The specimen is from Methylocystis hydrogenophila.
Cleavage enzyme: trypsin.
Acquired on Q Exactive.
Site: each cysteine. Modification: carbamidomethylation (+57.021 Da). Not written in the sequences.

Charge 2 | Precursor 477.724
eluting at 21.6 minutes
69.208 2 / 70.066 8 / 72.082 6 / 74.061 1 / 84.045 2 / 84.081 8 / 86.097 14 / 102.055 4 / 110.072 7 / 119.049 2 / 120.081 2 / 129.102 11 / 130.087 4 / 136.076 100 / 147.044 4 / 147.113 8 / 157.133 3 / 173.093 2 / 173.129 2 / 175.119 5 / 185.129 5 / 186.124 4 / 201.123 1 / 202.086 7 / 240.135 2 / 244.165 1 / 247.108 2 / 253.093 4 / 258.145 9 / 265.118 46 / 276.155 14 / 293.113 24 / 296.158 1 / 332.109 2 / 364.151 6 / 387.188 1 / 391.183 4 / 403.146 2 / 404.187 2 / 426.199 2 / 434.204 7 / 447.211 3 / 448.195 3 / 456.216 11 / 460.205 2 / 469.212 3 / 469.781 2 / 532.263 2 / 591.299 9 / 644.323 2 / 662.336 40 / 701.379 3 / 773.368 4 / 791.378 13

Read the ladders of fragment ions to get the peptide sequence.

The precursor, m/z 477.724 with charge state 2+, has neutral mass 953.433 Da.

For the y series, read from the C-terminus and start from water plus a proton (19.018):
y1 147.113: +128.095 = K
y2 276.155: +129.042 = E
y3 391.183: +115.028 = D
y5 591.299: +200.116 = a mass that would fit L/I + S, or T + V
y6 662.336: +71.037 = A
y7 791.378: +129.042 = E
Step from the last y ion to MH+: 163.06 = Y

b-ion series, N-terminus onward, starting at 1.007 (a proton):
b2 293.113: +292.106 = a mass that would fit E + Y
b3 364.151: +71.038 = A

So far the sequence reads YEA<200.116>DEK, with masses in place of the unread parts.

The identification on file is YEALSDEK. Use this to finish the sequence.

Gap 200.116 -> LS (200.116)
Calculated mass 953.434 Da; observed 953.433 Da.

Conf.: almost certain, 99%
Fragment matches: 147.113 [y1+] | 276.155 [y2+] | 391.183 [y3+] | 591.299 [y5+] | 662.336 [y6+] | 791.378 [y7+] | 293.113 [b2+] | 364.151 [b3+] | 129.102 [y1-H2O+] | 130.087 [y1-NH3+] | 258.145 [y2-H2O+] | 460.205 [y4-H2O+] | 644.323 [y6-H2O+] | 773.368 [y7-H2O+] | 387.188 [y7-H2O++] | 265.118 [a2+] | 469.212 [parent-NH3++] | 157.133 [AL-CO internal] | 173.129 [LS-CO internal] | 185.129 [AL internal] | 201.123 [LS internal] | 332.109 [SDE internal] | 84.045 [immonium E-H2O] | 84.081 [immonium K-NH3] | 86.097 [immonium L/I] | 102.055 [immonium E] | 136.076 [immonium Y]